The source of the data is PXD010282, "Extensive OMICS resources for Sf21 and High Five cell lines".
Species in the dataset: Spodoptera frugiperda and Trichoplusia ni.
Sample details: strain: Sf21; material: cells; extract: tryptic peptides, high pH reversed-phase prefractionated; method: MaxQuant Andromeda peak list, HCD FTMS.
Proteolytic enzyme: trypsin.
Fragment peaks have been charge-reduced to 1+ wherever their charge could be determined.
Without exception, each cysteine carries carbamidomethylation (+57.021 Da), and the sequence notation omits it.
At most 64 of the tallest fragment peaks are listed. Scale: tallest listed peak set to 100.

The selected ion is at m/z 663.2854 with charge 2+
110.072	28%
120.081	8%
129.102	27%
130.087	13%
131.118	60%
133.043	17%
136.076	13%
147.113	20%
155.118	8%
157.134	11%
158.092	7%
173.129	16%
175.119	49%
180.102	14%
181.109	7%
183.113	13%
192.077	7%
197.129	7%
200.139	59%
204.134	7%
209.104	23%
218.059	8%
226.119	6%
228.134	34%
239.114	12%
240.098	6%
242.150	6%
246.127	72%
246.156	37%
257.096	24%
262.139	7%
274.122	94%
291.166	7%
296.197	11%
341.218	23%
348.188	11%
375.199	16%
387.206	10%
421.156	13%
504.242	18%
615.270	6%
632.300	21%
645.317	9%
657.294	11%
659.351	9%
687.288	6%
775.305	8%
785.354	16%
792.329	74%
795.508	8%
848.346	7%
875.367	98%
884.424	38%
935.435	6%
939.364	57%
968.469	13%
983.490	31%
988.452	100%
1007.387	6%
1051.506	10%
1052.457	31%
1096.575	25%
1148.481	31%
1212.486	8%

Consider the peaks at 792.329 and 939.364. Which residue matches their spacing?
A difference of 147.035 is observed; it matches methionine (M) with oxidation, residue mass 147.035.

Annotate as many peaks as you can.
133.043 -> Imm-C(cam), 158.092 -> y1-NH3, 175.119 -> y1, 246.127 -> a2, 246.156 -> y2, 274.122 -> b2, 375.199 -> y3, 387.206 -> b3, 421.156 -> internal CIM(ox), 504.242 -> y4, 615.270 -> y5-NH3, 632.300 -> y5, 775.305 -> y6-NH3, 792.329 -> y6, 875.367 -> y7-CH4SO, 939.364 -> y7, 988.452 -> y8-CH4SO, 1052.457 -> y8, 1148.481 -> y9-CH4SO, 1212.486 -> y9

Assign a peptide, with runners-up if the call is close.
ICIM(ox)CQEEAR
Confidence: near certain
Other possibilities: none in contention